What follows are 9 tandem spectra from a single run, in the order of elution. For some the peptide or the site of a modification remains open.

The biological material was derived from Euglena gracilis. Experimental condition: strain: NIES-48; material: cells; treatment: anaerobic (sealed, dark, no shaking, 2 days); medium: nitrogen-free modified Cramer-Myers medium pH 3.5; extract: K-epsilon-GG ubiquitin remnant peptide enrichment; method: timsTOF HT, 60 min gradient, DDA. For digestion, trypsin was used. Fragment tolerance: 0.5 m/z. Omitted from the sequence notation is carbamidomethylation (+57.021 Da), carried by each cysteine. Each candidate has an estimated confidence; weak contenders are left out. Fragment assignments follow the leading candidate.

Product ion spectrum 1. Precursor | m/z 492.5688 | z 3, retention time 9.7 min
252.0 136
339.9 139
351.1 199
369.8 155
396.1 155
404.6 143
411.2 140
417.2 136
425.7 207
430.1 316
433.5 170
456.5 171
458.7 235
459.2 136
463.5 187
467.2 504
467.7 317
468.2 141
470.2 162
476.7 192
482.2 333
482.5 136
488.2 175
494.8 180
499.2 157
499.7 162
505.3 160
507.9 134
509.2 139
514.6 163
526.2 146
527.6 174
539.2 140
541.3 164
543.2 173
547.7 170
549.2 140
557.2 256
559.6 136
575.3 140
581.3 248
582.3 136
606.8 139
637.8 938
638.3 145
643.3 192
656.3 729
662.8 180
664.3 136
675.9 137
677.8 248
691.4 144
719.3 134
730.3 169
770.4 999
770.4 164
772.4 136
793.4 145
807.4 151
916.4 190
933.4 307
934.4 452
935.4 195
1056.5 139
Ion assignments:
- b4, 430.1
- y8++, 467.2
- b5-NH3, 526.2
- y5-H2O, 539.2
- b5, 543.2
- y5, 557.2
- y10++, 581.3
- y11++, 637.8
- y6, 656.3
- y7, 770.4
- y8-NH3, 916.4
- y8, 933.4
What it could be: {"SNNNIYNVEHSGK": "99%"}
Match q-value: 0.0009

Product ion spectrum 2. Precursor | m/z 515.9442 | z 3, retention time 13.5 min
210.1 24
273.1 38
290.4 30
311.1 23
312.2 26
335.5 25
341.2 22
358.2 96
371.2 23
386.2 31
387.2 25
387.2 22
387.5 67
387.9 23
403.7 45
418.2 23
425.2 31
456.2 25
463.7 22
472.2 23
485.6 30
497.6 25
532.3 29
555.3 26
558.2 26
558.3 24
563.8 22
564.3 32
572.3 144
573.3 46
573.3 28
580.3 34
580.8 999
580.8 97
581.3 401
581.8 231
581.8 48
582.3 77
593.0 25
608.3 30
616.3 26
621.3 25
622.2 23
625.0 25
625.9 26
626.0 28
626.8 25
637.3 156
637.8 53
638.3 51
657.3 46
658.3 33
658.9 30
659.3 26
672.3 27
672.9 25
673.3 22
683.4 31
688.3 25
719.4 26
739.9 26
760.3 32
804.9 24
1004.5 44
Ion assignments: no ion series assigned
What it could be: unidentified

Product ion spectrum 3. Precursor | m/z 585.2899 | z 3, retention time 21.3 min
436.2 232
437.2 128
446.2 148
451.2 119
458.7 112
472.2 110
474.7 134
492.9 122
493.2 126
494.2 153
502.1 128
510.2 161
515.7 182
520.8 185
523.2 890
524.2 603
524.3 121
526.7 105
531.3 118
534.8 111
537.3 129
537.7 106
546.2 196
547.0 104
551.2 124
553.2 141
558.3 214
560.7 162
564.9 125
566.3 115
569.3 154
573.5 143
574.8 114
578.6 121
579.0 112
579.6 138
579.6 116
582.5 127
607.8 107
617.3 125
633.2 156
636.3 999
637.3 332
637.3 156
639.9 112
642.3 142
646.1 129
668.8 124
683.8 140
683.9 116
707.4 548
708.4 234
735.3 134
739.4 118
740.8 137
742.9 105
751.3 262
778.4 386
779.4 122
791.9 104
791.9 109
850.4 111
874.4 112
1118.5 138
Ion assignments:
- y4, 436.2
- y5, 523.2
- precursor-H2O+++, 579.6
- b6, 633.2
- y6, 636.3
- y6 iso1, 637.3
- y7, 707.4
- y7 iso1, 708.4
- y8, 778.4
- y8 iso1, 779.4
- b10, 1118.5
What it could be: {"YPGNSNTK(gg)AAISGFGR": "90%"}
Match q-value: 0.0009

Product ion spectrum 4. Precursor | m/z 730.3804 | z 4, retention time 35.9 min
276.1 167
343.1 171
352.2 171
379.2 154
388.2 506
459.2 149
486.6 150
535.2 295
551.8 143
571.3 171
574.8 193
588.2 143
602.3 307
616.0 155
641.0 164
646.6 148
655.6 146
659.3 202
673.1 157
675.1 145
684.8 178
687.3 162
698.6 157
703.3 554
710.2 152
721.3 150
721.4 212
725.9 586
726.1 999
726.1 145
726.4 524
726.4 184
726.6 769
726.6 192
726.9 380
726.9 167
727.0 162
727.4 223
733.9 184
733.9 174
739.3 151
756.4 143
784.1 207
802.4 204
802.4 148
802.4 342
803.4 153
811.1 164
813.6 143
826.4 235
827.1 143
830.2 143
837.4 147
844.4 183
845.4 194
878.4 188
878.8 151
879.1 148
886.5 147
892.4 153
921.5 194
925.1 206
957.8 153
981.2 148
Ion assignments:
- b4, 343.1
- y4, 388.2
- b6, 571.3
- y6, 602.3
- y7, 703.3
- precursor-H2O++++, 726.1
- b14++, 726.9
- y14++, 733.9
- b8-NH3 or b21+++, 739.3
- b8, 756.4
- y15++, 802.4
What it could be: {"EGVGVEKGLMTTIHAYTATQKTVDGPSK": "99%"}
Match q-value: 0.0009

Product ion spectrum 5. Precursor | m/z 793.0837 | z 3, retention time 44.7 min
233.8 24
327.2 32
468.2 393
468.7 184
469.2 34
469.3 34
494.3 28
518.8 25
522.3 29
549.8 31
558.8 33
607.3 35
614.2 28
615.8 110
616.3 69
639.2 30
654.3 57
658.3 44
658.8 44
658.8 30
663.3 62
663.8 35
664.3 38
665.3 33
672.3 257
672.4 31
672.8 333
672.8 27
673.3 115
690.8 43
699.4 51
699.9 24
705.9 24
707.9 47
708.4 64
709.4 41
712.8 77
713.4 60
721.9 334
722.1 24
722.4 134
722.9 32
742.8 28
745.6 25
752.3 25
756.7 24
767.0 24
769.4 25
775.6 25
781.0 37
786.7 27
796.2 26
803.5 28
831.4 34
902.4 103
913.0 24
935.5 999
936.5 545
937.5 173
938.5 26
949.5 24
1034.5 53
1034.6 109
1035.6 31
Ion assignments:
- y9++, 468.2
- b11++, 615.8
- b12++, 672.8
- b13++, 721.9
- b7, 831.4
- b8, 902.4
- y9, 935.5
- y9 iso1, 936.5
- y10, 1034.6
- y10 iso1, 1035.6
What it could be: {"GK(gg)SEDSLATLNLVPGVSVYGEK": "90%"}
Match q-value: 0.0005

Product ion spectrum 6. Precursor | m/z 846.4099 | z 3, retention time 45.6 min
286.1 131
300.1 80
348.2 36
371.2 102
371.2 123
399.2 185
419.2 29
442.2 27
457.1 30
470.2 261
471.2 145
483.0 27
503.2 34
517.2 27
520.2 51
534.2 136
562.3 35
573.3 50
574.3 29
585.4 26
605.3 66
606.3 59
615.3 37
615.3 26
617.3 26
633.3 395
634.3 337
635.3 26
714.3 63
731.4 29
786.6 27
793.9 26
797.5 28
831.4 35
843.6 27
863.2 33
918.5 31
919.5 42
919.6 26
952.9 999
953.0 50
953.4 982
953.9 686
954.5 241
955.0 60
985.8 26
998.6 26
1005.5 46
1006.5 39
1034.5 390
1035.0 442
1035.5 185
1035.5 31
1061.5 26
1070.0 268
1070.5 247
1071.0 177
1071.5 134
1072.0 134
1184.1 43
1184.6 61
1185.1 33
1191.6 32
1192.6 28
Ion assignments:
- b3, 286.1
- a4, 371.2
- b4, 399.2
- a5, 442.2
- b5, 470.2
- y8++, 503.2
- y4, 573.3
- a6, 605.3
- b6-H2O, 615.3
- b6, 633.3
- y6, 831.4
- y7, 918.5
- y16++, 952.9
- y8, 1005.5
- y17++, 1035.0
- y18++, 1070.0
- b11, 1070.5
- y20++, 1184.1
- y9, 1191.6
- y9 iso1, 1192.6
What it could be: {"VADIAYPGADPFEWSSEEAK(gg)LK": "95%"}
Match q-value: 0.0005

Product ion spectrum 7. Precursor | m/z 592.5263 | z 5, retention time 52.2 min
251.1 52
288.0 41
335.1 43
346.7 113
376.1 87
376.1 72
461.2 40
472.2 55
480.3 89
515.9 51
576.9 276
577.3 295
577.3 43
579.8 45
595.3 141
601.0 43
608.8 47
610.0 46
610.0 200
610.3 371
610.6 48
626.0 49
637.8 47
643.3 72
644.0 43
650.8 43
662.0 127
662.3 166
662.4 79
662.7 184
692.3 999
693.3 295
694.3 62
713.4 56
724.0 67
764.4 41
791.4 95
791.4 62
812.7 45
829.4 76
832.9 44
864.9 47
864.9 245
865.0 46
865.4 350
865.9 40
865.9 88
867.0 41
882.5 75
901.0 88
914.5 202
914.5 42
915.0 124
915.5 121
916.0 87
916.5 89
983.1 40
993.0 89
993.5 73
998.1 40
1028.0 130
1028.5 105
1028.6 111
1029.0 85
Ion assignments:
- b2, 288.0
- y6++, 346.7
- b4, 472.2
- y4, 480.3
- y5-H2O or b15+++, 577.3
- y5, 595.3
- b16+++, 610.3
- b18+++, 662.3
- y6, 692.3
- y6 iso1, 693.3
- y7, 791.4
- b14++, 829.4
- b15++, 865.4
- b16++, 914.5
- b18++, 993.0
- b19++, 1028.0
What it could be: {"MRIAEVYHGRLAM(ox)LAVVGALVPDYLGK": "85%", "M(ox)RIAEVYHGRLAMLAVVGALVPDYLGK": "10%"}
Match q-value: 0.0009

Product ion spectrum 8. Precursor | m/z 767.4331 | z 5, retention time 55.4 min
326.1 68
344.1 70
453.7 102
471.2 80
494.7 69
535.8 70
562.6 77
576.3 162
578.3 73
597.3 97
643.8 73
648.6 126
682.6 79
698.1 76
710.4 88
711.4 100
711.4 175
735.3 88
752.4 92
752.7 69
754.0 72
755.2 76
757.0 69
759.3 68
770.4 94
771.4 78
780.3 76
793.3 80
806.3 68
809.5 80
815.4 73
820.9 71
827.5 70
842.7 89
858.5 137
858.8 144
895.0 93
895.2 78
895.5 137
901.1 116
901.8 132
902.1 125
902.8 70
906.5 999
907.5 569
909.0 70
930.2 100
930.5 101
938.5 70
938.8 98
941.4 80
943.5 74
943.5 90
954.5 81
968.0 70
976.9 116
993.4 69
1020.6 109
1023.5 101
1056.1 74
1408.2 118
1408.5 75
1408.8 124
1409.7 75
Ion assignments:
- y8++, 453.7
- y5, 597.3
- y6, 710.4
- y7, 809.5
- b22+++, 858.8
- y16++ or b15++, 895.0
- y8, 906.5
- y8 iso1, 907.5
- b8, 943.5
- b25+++, 976.9
- b17++ or y18++, 1023.5
- b24++, 1408.2
What it could be: {"TQKVEIEDAFILLCQKKVSTIQQILPVLEHIAK": "90%"}
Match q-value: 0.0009

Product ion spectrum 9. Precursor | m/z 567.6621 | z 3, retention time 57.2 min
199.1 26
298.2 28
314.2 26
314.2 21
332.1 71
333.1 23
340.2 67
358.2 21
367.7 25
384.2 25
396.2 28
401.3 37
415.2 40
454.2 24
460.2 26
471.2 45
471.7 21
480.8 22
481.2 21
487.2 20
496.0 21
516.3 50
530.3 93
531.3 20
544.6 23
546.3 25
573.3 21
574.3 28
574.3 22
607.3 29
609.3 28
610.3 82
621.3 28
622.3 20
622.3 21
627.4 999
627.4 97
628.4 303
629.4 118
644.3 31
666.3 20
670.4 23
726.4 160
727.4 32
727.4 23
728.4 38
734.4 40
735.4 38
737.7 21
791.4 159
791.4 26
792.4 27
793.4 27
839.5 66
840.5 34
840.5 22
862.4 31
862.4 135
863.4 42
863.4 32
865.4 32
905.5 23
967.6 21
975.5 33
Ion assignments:
- b3, 332.1
- y3-NH3, 384.2
- y3, 401.3
- b5, 516.3
- y4, 530.3
- y4 iso1, 531.3
- y5-H2O, 609.3
- y5-NH3, 610.3
- y5, 627.4
- y6, 726.4
- y6 iso1, 727.4
- b7, 734.4
- b8, 791.4
- y7, 839.5
- y7 iso1, 840.5
- b9, 862.4
- b9 iso1, 863.4
- y9, 967.6
- b10, 975.5
What it could be: {"LAM(ox)LAFAGALVPELLR": "99%"}
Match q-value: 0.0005